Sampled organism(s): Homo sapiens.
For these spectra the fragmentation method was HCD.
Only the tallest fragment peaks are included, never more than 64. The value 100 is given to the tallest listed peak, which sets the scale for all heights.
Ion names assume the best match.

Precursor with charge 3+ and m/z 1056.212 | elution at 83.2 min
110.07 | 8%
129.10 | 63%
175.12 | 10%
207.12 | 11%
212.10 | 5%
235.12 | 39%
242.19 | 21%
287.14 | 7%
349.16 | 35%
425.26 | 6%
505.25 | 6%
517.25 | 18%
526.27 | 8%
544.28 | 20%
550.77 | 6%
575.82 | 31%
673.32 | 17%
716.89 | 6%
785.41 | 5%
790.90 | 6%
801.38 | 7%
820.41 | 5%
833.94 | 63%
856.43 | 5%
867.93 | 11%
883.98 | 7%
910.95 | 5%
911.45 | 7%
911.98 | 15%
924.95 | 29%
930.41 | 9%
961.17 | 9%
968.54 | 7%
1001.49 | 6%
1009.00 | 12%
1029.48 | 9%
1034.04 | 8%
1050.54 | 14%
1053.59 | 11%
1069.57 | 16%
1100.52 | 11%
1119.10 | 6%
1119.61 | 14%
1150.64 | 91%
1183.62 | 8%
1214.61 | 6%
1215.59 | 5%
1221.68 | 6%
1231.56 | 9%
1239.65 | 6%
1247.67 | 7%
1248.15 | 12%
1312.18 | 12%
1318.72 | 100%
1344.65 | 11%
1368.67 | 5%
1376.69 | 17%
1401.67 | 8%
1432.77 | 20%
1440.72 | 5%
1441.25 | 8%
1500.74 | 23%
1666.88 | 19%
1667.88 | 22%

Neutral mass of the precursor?
3165.614 Da. Working: subtract the proton mass 1.00728 from the m/z, then multiply by 3.

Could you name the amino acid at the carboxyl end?
R, arginine.

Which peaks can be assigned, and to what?
m/z 1318.72: y12
m/z 1150.64: y10
m/z 833.94: y15++
m/z 235.12: PH internal
m/z 349.16: PHN internal
m/z 575.82: y10++
m/z 924.95: b16++
m/z 1500.74: b13
m/z 1667.88: y15 isotope
m/z 242.19: LK internal
m/z 544.28: b4
m/z 1432.77: y13
m/z 1666.88: y15
m/z 517.25: PHNPA internal
m/z 673.32: b5
m/z 1376.69: y25++
m/z 1069.57: y20++
m/z 911.98: y17++
m/z 1119.61: y21++ isotope
m/z 1050.54: p-NH3+++
m/z 1009.00: b18++
m/z 1312.18: y24++
m/z 1053.59: y9
m/z 867.93: b15++
m/z 1344.65: b11
m/z 1100.52: b9
m/z 207.12: PH-CO internal
m/z 175.12: y1
m/z 1029.48: b8
m/z 930.41: b7
m/z 1231.56: b10
m/z 1183.62: y22++
m/z 526.27: b4-H2O
m/z 110.07: imm H
m/z 1034.04: y19++
m/z 1401.67: b12
m/z 801.38: b6
m/z 1247.67: y23++
m/z 968.54: y18++
m/z 287.14: b2
m/z 1119.10: y21++
m/z 425.26: y3
m/z 550.77: b9++
m/z 790.90: b14-NH3++
m/z 1221.68: y11
m/z 716.89: y13++
m/z 1001.49: a8
m/z 212.10: NP internal
m/z 1440.72: y26++
m/z 785.41: y14++

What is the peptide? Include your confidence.
(+42.01)-MLKEEQEVAMLGVPHNPAPPMSTVIHIR
How sure: high, 99%